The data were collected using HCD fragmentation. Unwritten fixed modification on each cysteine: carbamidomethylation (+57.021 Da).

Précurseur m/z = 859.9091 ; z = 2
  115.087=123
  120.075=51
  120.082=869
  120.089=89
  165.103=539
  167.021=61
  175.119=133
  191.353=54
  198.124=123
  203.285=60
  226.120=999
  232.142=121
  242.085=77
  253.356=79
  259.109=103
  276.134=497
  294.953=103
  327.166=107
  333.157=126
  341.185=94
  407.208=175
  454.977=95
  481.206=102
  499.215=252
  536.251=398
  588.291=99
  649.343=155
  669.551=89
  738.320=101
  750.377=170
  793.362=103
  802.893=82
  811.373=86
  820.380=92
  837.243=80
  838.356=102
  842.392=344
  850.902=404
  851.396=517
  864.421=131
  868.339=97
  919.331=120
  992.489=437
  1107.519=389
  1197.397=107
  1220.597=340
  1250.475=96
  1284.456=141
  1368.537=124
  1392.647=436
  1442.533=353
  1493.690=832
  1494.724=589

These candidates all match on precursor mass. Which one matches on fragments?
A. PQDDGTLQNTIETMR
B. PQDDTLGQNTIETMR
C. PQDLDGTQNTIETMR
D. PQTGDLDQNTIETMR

Option D. Count of matched b and y ions: 10 for A, 10 for B, 10 for C and 15 for D.

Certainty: 99%
Ions assigned: 175.12 = y1; 198.12 = a2; 226.12 = b2; 327.17 = b3; 407.21 = y3; 481.21 = b5-H2O; 499.22 = b5; 536.25 = y4; 649.34 = y5; 750.38 = y6; 811.37 = y14^2+; 838.36 = b8-NH3; 850.90 = precursor-H2O^2+; 851.40 = precursor-NH3^2+; 864.42 = y7; 992.49 = y8; 1107.52 = y9; 1220.60 = y10; 1392.65 = y12; 1493.69 = y13